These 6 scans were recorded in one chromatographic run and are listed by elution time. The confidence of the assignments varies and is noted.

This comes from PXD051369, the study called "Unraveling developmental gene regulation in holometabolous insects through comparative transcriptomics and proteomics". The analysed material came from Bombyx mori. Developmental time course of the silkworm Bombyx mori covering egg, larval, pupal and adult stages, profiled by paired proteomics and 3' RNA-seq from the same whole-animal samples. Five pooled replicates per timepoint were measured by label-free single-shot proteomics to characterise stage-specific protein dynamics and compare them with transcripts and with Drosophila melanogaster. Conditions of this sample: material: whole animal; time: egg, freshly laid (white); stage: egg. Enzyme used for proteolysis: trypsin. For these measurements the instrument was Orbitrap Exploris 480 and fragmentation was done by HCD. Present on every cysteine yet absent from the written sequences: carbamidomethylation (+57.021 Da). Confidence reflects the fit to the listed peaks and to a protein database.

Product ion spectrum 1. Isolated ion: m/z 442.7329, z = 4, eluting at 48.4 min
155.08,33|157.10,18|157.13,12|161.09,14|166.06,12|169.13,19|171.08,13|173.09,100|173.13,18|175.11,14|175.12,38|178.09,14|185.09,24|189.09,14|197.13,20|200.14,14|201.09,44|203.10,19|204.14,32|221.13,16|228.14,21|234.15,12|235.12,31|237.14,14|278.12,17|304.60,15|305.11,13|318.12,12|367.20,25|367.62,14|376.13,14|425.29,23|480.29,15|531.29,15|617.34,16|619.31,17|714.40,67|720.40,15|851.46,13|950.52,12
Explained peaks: 204.14 y2+ +GK | 367.20 y3+ +Y | 480.29 y4+ +L | 617.34 y5+ +H | 714.40 y6+ +P | 851.46 y7+ +H | 950.52 y8+ +V | 201.09 b2+ +AE | 531.29 y9-NH3++ | 173.09 a2+
Match: AETTSTVQVHPHLYGK
How sure: leaning, 75%

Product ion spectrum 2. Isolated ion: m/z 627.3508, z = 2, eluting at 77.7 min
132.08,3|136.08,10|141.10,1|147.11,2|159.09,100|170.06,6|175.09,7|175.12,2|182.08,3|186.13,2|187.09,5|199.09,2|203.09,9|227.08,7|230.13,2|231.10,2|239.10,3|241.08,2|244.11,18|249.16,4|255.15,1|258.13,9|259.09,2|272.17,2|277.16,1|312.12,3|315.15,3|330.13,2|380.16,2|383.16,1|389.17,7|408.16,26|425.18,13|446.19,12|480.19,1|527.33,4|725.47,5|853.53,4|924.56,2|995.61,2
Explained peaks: 175.12 y1+ +R | 272.17 y2+ +P | 527.33 y5+ +AAL | 725.47 y7+ +VV | 853.53 y8+ +Q | 924.56 y9+ +A | 995.61 y10+ +A | 259.09 b2+ +EE | 330.13 b3+ +A | 255.15 y2-NH3+ | 241.08 b2-H2O+ | 312.12 b3-H2O+ | 383.16 b4-H2O+ | 231.10 a2+
Match: EEAAQVVAALPR
How sure: fairly confident, 90%
Cleavage: one end was not made by the enzyme | Order taken from the database: A8-L10

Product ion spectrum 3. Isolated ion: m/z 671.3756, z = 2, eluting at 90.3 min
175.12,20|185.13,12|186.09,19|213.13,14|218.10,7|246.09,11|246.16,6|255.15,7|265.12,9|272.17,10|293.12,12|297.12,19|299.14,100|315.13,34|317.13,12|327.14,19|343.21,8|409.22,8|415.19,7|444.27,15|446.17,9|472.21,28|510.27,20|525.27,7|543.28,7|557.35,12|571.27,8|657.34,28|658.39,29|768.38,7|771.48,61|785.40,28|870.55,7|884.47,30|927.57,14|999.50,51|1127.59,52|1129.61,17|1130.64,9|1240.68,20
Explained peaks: 658.39 y6+ | 771.48 y7+ +I | 870.55 y8+ +V | 472.21 b4+ | 571.27 b5+ +V | 543.28 a5+
Match: NIDEVINQGLVK
How sure: tentative, 60%
Lower-ranked matches: RRMIATAHMVR (doubtful, 10%)

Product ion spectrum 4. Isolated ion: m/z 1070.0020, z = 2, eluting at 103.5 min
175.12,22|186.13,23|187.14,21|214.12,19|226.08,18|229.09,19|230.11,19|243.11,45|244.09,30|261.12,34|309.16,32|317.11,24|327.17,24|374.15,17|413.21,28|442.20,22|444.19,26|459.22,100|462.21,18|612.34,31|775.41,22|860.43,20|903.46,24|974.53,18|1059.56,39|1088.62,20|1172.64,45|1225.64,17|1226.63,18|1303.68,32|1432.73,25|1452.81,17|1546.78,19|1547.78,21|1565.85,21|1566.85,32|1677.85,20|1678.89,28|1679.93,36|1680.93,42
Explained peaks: 612.34 b6+ | 775.41 b7+ +Y | 903.46 b8+ +Q | 1059.56 b9+ +K(+27.99) | 1172.64 b10+ +L | 1303.68 b11+ +M | 1432.73 b12+ +E | 1546.78 b13+ +N | 317.11 y3-NH3+ | 444.19 y4-H2O+ | 374.15 internal-NMQ | 413.21 internal-PDTV | 1547.78 b13+ 13C
Match: KAPDTVYQK(+27.99)LMENMQNNS
How sure: tentative, 40%

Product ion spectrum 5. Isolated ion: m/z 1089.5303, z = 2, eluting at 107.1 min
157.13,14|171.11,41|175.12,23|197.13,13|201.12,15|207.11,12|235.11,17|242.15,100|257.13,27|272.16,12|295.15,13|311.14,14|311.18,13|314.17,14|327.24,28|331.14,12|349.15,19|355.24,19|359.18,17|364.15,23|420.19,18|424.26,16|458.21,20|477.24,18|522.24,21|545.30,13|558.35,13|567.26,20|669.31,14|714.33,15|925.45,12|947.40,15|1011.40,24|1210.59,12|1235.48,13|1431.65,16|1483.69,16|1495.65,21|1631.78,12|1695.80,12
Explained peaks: 349.15 y3+ +QAM | 1011.40 y9+ | 1235.48 y11+ +SH | 1495.65 y13+ +FI | 171.11 b2+ +VA | 242.15 b3+ +A | 355.24 b4+ +I | 947.40 y9-CH4SO+ | 1431.65 y13-CH4SO+ | 327.24 a4+
Match: VAAIQSIFISHPTGEMM(+15.99)QAM
How sure: tentative, 55%
Lower-ranked matches: VAAIQSIFISHPTGEM(+15.99)MQAM (doubtful, 30%)

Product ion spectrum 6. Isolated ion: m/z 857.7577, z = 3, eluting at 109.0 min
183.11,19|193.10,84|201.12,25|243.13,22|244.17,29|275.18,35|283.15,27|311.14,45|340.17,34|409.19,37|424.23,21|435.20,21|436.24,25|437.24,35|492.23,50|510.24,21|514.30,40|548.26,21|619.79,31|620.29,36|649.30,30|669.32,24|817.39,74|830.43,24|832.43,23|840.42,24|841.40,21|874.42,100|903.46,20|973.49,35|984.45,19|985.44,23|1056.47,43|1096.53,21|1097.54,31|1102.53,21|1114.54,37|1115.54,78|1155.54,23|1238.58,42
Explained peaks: 244.17 y2+ +PK | 548.26 y5+ +GSC | 649.30 y6+ +T | 817.39 y8+ +PA | 874.42 y9+ +G | 973.49 y10+ +V | 1102.53 y11+ +E | 985.44 b9+ | 1056.47 b10+ +A | 1155.54 b11+ +V | 1238.58 b12-H2O+
Match: FPPLADDDNAVTVLEVGPATGSCPK selected as M+1
How sure: fairly confident, 90%
Order taken from the database: F1-N9, T12-L14, P18-A19, G21-C23, P24-K25